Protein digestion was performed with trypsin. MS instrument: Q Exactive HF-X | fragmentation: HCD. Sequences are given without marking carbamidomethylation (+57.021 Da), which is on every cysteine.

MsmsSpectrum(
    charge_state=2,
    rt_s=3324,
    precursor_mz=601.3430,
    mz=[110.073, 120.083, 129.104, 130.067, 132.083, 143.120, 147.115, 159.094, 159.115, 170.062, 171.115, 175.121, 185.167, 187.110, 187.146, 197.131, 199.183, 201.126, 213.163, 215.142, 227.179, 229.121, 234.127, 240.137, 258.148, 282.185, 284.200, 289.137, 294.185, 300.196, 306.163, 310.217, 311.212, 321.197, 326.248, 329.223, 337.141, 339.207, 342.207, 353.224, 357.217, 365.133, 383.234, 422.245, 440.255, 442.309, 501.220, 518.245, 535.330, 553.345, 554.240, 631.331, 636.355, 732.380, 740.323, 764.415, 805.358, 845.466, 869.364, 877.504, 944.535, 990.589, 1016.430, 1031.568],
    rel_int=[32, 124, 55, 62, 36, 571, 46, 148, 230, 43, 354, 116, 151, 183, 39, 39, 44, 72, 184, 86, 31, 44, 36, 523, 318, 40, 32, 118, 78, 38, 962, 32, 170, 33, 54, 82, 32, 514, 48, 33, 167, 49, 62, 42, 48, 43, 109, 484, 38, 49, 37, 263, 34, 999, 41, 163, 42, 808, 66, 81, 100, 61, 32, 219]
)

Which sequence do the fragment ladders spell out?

Given a precursor m/z of 601.3430 and a charge of 2+, the neutral mass equals 1200.671 Da.

Reading the y ions from the C-terminus, with water plus a proton (19.018) as the start:
y1 175.121: +156.103 = R
y2 306.163: +131.042 = M
y4 518.245: +212.082 = maybe D + P; order not shown
y5 631.331: +113.086 = L/I
y6 732.380: +101.049 = T
y7 845.466: +113.086 = L/I
y8 944.535: +99.069 = V
y9 1031.568: +87.033 = S
Spacing between the final y ion and MH+: 170.11 = maybe A + V, or G + L/I; order not shown

Reading from the N-terminal end, the b series starts at a proton (1.007):
b2 171.115: +170.108 = maybe A + V, or G + L/I; order not shown
b3 258.148: +87.033 = S
b4 357.217: +99.069 = V

So far the sequence reads (170.108 Da)SVLTL(212.082 Da)MR, with masses in place of the unread parts. Each L may be isoleucine.

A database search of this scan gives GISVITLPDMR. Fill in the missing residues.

- GI: calculated 170.106, observed 170.108
- PD: calculated 212.080, observed 212.082
The peptide's calculated mass is 1200.654 Da.

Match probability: 0.99
Assignments: a2 at 143.120; internal SV-CO at 159.115; b2 at 171.115; y1 at 175.121; internal VI-CO at 185.167; internal SV at 187.110; internal IT-CO at 187.146; internal IT-H2O at 197.131; internal IS at 201.126; internal VI at 213.163; internal IT at 215.142; b3-H2O at 240.137; b3 at 258.148; internal ISV-H2O at 282.185; y2-NH3 at 289.137; internal ISV at 300.196; y2 at 306.163; a4 at 329.223; b4-H2O at 339.207; b4 at 357.217; y4-NH3 at 501.220; y4 at 518.245; b6-H2O at 553.345; y5 at 631.331; y6 at 732.380; y7 at 845.466; y8 at 944.535; y9 at 1031.568